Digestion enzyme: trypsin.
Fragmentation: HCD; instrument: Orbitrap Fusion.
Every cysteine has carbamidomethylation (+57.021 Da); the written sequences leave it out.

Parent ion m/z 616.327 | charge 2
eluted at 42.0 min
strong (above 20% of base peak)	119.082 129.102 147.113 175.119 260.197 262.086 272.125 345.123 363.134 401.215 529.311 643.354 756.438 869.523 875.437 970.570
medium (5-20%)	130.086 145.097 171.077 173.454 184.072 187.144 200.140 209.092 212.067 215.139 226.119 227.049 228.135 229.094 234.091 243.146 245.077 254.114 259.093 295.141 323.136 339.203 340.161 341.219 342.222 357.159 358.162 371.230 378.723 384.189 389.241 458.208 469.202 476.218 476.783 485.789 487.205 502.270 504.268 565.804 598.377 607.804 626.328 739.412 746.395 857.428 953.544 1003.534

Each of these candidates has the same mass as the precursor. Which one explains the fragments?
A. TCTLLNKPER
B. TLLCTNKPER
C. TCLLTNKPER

Answer: A (TCTLLNKPER). Counting the matched b and y ions gives 13 for A, 6 for B and 8 for C.

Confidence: near certain, 99%
Peaks accounted for: [(970.570, "y8"), (756.438, "y6"), (643.354, "y5"), (869.523, "y7"), (401.215, "y3"), (262.086, "b2"), (175.119, "y1"), (363.134, "b3"), (529.311, "y4"), (345.123, "b3-H2O"), (228.135, "internal LN"), (234.091, "a2"), (458.208, "b4-H2O"), (565.804, "y9 2+"), (384.189, "y3-NH3"), (626.328, "y5-NH3"), (200.140, "internal LN-CO"), (215.139, "internal TL"), (476.783, "y8-H2O 2+"), (243.146, "internal NK"), (187.144, "internal TL-CO"), (953.544, "y8-NH3"), (739.412, "y6-NH3"), (485.789, "y8 2+"), (341.219, "internal LLN"), (378.723, "y6 2+"), (476.218, "b4")]
Likely also present: NNKEEIDELK (2+, m/z 616.31): y1 147.113, b2 229.094, y2 260.197, y3 389.241, y4 504.268, y6 746.395, y7 875.437, y8 1003.534